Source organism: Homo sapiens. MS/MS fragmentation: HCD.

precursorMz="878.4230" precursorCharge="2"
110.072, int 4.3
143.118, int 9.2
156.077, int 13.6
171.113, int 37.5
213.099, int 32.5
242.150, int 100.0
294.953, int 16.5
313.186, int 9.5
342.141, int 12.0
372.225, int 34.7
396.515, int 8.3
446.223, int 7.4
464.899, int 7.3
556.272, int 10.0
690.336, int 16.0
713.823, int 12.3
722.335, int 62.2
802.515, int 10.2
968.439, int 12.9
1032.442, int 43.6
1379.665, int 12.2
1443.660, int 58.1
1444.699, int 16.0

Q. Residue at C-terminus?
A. H, that is, histidine.

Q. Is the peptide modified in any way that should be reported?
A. The answer is yes: oxidation on M10.

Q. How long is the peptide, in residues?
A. The peptide is 17 residues long.

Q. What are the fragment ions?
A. y1 at 156.077; y2 at 213.099; y3 at 342.141; y5 at 556.272; y9 at 1032.442; y13 at 1443.660; y13++ at 722.335; b2 at 171.113; b3 at 242.150; b4 at 313.186; y9-CH4SO at 968.439; y13-CH4SO at 1379.665; y13-CH4SO++ at 690.336; y13-NH3++ at 713.823; a2 at 143.118; imm H at 110.072

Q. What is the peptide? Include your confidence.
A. GLAAPSNLSM[+15.9949]NQTLEGH
Conf.: 99%
Competing matches: nothing close

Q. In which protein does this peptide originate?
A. WD repeat-containing protein 35 (WDR35, Q9P2L0), residues 54 to 70.